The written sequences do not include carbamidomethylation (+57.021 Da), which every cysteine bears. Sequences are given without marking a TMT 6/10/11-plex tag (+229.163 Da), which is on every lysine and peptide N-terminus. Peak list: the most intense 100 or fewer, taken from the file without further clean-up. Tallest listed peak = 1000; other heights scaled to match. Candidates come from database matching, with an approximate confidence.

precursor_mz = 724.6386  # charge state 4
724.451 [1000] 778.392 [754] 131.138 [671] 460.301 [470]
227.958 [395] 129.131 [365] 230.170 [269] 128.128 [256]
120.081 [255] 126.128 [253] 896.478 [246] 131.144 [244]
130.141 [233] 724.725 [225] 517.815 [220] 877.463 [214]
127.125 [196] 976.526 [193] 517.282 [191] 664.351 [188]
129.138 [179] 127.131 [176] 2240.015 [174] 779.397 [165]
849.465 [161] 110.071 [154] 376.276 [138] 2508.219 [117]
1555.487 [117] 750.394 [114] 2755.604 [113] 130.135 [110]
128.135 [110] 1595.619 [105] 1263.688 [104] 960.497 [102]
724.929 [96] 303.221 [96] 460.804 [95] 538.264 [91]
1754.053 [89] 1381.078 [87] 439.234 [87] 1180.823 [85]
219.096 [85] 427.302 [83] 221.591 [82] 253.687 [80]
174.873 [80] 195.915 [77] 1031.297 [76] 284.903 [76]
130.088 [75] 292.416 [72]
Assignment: TGEFNVVQAETNINDDGEKK
Estimated probability: 99%
Not ruled out: none in contention
Modified residues: only the fixed ones; Molecular formula: C116[13C]12H206N29[15N]3O43; Monoisotopic mass: 2894.5230 Da; Error: +0.8 ppm; Share of listed intensity explained: 65%; Precursor neutral mass: 2894.525 Da; Order not shown by the fragments: T1-E3, A9-I13, N14-D15, G17-K19
Interpreted peaks:
m/z 778.39: b5
m/z 131.14: tag reporter
m/z 460.30: y4^2
m/z 129.13: tag reporter
m/z 230.17: whole tag
m/z 128.13: tag reporter
m/z 120.08: imm(F)
m/z 126.13: tag reporter
m/z 896.48: y12^2
m/z 131.14: tag reporter
m/z 130.14: tag reporter
m/z 517.82: y5^2
m/z 877.46: b6
m/z 127.13: tag reporter
m/z 976.53: b7
m/z 517.28: b3
m/z 664.35: b4
m/z 129.14: tag reporter
m/z 127.13: tag reporter
m/z 779.40: b5 iso1
m/z 849.47: a6
m/z 376.28: y1
m/z 750.39: a5
m/z 130.14: tag reporter
m/z 128.14: tag reporter
m/z 1263.69: y7
m/z 960.50: y13^2
m/z 303.22: a1
m/z 460.80: y4^2 iso1

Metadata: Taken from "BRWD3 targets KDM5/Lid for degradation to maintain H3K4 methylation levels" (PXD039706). Organism: Drosophila melanogaster. The sample: material: embryos; time: 18-24 h after egg laying; extract: anti-HA immunoprecipitation; mixed conditions: BRWD3-HA IP and Oregon-R control IP, 3 replicates each. The proteins had been digested by trypsin. Precursors were fragmented using HCD; instrument: Orbitrap Fusion.